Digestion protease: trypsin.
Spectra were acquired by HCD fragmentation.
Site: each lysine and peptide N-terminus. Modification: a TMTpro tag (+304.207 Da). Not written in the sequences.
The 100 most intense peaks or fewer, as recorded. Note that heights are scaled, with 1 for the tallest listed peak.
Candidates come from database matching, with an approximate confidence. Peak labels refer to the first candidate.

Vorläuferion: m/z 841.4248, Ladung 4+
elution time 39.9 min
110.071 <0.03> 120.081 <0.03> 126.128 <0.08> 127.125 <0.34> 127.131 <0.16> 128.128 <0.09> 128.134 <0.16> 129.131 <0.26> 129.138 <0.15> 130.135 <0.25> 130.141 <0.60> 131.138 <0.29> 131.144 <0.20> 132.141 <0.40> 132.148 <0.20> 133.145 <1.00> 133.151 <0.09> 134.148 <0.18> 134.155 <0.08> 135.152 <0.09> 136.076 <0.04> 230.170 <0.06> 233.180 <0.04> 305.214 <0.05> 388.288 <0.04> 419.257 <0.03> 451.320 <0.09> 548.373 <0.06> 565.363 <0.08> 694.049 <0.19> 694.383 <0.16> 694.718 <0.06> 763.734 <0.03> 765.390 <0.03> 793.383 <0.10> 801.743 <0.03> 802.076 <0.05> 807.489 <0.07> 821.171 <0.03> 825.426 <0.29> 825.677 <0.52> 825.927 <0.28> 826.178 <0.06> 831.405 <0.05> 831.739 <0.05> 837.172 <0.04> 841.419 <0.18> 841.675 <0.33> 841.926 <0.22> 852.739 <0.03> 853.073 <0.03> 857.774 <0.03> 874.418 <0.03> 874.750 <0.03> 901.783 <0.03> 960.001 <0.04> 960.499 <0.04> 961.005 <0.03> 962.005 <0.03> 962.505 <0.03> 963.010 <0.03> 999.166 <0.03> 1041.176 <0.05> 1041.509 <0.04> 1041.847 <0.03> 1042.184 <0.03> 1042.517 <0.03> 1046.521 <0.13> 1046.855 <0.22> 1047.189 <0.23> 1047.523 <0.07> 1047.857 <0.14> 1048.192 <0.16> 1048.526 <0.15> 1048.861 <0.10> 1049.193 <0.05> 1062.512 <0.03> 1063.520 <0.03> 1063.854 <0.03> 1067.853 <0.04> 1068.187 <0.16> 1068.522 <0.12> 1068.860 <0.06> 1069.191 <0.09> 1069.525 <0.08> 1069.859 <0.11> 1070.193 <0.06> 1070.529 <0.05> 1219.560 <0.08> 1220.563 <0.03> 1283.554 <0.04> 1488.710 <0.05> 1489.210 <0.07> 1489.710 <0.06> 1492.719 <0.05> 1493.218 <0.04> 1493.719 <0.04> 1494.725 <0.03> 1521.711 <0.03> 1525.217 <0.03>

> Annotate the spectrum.
451.320 -> y1, 565.363 -> y2, 807.489 -> y4, 694.049 -> y11^3, 419.257 -> b1, 793.383 -> b4, 1283.554 -> b8, 852.739 -> b15^3, 1219.560 -> b8-CH4SO, 765.390 -> a4, 825.426 -> prec-CH4SO^4, 837.172 -> prec-NH3^4, 136.076 -> Y immonium, 305.214 -> tag ion, 126.128 -> tag reporter, 127.125 -> tag reporter, 127.131 -> tag reporter, 128.128 -> tag reporter, 128.134 -> tag reporter, 129.131 -> tag reporter, 129.138 -> tag reporter, 130.135 -> tag reporter, 130.141 -> tag reporter, 131.138 -> tag reporter, 131.144 -> tag reporter, 132.141 -> tag reporter, 132.148 -> tag reporter, 133.145 -> tag reporter, 133.151 -> tag reporter, 134.148 -> tag reporter, 134.155 -> tag reporter, 135.152 -> tag reporter, 694.383 -> y11^3 M+1, 694.718 -> y11^3 M+2, 825.677 -> prec-CH4SO^4 M+1, 825.927 -> prec-CH4SO^4 M+2, 826.178 -> prec-CH4SO^4 M+3, 853.073 -> b15^3 M+1, 1220.563 -> b8-CH4SO M+1

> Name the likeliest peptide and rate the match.
NMQDM[Oxidation]VEDYRNKYEDEINK
Assignment confidence: firm, 99%

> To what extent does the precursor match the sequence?
The m/z should be 841.4258 in theory, so the error is -1.2 ppm.

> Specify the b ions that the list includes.
b1, b4, b8 and b15.

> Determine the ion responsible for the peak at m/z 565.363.
Peak at m/z 565.363, assigned y2: the last 2 residues (NK), charge 1+.